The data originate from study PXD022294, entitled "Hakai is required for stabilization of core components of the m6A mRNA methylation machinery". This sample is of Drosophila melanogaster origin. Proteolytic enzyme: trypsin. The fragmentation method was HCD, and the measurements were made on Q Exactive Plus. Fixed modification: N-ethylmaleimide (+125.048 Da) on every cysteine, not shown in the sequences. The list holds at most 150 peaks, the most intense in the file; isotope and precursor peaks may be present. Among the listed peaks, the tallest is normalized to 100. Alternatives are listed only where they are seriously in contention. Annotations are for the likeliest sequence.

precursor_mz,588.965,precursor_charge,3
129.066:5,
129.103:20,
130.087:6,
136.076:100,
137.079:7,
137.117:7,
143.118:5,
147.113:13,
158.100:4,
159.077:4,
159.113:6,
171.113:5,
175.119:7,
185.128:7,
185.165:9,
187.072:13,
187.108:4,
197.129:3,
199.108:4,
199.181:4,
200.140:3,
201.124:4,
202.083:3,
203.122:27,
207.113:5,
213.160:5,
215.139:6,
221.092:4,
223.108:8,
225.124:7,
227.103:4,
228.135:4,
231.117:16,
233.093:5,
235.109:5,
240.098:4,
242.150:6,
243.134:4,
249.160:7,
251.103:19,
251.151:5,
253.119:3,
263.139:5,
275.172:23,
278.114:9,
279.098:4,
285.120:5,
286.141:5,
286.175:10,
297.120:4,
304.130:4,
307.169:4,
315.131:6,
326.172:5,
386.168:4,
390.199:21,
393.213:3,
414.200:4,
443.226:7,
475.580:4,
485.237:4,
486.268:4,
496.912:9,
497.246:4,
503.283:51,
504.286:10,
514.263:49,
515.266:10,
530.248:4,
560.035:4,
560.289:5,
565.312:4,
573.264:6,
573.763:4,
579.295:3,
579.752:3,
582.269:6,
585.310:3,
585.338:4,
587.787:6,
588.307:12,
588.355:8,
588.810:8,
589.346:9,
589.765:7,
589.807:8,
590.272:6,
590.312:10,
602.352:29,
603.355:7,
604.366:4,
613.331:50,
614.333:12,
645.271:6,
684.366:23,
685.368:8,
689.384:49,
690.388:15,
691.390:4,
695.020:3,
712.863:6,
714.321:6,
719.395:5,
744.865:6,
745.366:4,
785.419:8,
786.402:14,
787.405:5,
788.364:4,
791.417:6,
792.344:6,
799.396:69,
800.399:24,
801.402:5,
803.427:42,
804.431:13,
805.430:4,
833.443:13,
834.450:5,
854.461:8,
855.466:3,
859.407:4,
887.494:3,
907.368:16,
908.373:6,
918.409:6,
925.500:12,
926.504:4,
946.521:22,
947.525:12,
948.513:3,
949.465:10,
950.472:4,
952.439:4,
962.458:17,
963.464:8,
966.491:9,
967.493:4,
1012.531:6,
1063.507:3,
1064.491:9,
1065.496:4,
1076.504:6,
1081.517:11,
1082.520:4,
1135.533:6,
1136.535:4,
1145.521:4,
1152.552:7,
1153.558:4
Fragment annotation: y1 (147.113), y3 (275.172), y4 (390.199), y5 (503.283), y6 (602.352), y7 (689.384), y8 (803.427), y9 (966.491), y10 (1081.517), y11 (1152.552), b2 (200.140), b5 (443.226), b6 (514.263), b7 (613.331), b7(2+) (307.169), b8 (684.366), b9 (799.396), b10 (962.458), b11 (1076.504), b12(2+) (582.269), y1-18 (129.103), y1-17 (130.087), y2-17 (201.124), y8-18 (785.419), y8-17 (786.402), y8-18(2+) (393.213), y9-17 (949.465), y10-18 (1063.507), y10-17 (1064.491), y11-17 (1135.533), b12-18 (1145.521), b12-18(2+) (573.264), a6 (486.268), a7 (585.338), internal-AG (129.066), internal-AV-28 (143.118), internal-GE-28 (159.077), internal-SV-28 (159.113), internal-AV (171.113), internal-VI-28 (185.165), internal-GE (187.072), internal-SV (187.108), internal-NS (202.083), internal-VI (213.160), internal-AVA (242.150), internal-DY-28 (251.103), internal-YN (278.114), internal-DY (279.098), internal-VAD (286.141), internal-AGGE (315.131), imm(Y) (136.076), imm(Y) 13C (137.079), y5 13C (504.286), b6 13C (515.266), b12-18(2+) 13C (573.763), y6 13C (603.355), b7 13C (614.333), b8 13C (685.368), y7 13C (690.388), y7 13C2 (691.390), y8-17 13C (787.405), b9 13C (800.399), b9 13C2 (801.402), y8 13C (804.431), y8 13C2 (805.430), y9-17 13C (950.472), b10 13C (963.464), y9 13C (967.493), y10-17 13C (1065.496), y10 13C (1082.520), y11-17 13C (1136.535), y11 13C (1153.558)
Candidates:
* KAGGEAVADYNSVIDGAK - 99%
Backbone bonds with an ion: 13 of 17
Organism: Drosophila melanogaster
Measured neutral mass: 1763.873 Da